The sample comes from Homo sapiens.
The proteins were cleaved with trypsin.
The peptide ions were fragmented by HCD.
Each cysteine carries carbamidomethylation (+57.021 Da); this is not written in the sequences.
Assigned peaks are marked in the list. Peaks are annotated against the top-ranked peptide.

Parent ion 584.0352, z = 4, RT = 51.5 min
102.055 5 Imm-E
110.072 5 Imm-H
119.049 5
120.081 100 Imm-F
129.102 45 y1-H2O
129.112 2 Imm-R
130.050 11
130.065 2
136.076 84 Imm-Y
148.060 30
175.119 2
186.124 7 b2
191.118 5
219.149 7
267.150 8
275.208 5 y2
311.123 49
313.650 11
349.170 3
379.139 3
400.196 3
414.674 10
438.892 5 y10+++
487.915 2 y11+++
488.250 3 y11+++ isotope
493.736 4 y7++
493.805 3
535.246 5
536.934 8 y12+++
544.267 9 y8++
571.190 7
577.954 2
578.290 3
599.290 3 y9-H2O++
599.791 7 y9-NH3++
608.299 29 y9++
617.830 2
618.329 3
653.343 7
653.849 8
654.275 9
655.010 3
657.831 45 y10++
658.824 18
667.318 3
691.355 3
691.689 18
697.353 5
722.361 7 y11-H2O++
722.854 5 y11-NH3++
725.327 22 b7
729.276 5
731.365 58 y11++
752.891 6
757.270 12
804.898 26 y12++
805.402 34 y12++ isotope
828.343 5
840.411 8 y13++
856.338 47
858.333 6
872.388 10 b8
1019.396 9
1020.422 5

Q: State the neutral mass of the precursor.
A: It comes to 2332.112 Da, via (m/z − 1.00728) × 4.

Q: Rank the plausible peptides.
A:
1) GKMSSYAFFVQTCREEHKK: near certain, 99%

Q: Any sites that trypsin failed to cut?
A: 3, C-terminal to K2, R14 and K18.

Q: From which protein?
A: High mobility group protein B1 (HMGB1, P09429), residues 11 to 29 (not unique: other genes encoding it, 2).